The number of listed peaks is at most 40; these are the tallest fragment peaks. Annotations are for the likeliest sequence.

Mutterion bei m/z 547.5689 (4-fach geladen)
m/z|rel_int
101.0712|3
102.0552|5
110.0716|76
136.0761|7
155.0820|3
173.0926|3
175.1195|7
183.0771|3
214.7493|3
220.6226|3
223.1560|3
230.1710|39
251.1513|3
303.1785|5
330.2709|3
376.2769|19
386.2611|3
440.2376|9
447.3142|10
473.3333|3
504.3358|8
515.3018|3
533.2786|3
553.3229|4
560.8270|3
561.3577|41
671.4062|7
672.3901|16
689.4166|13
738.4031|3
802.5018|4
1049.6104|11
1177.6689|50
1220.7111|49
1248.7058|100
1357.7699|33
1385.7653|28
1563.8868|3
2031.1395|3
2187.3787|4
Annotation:
y(1)+	376.2769
y(2)+	447.3142
y(3)+	504.3358
y(4)+	561.3577
y(5)+	689.4166
y(6)+	802.5018
b(5)+	1049.6104
b(6)++	560.8270
b(7)+	1177.6689
b(8)+	1248.7058
b(9)+	1385.7653
y(5)-NH3+	672.3901
a(8)+	1220.7111
a(9)+	1357.7699
internal-HL-CO	223.1560
internal-HL	251.1513
immonium Q	101.0712
immonium E	102.0552
immonium H	110.0716
intact tag	230.1710
Match: [+229.1629]-TTMEK[+229.1629]AGAHLQGGAK[+229.1629]
How sure: almost certain
Molecular formula: C86[13C]12H166N23[15N]3O27S | Monoisotopic mass: 2186.2450 Da | Error: +0.7 ppm | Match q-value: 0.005 | Protein match: Glyceraldehyde-3-phosphate dehydrogenase (GAPDH, P04406) | Precursor neutral mass: 2186.246 Da | Peptide ends: one end was not made by the enzyme

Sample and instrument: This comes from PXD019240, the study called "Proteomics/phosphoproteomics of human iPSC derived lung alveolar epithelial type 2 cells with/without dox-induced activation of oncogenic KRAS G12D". Sample origin: Homo sapiens. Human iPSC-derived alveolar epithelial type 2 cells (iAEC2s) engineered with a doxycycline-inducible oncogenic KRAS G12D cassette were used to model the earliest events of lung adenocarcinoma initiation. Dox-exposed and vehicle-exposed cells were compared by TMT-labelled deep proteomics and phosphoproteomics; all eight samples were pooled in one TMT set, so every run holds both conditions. Sample details: strain: iPSC line with NKX2-1 GFP and SFTPC tdTomato reporters; material: iPSC-derived alveolar epithelial type 2 cells; genotype: doxycycline-inducible KRAS G12D in AAVS1; extract: whole proteome; tmt mix: doxycycline vs vehicle. Protease used: trypsin. The instrument was Q Exactive HF-X. Fragments with a clear isotope pattern were recalculated as singly charged ions.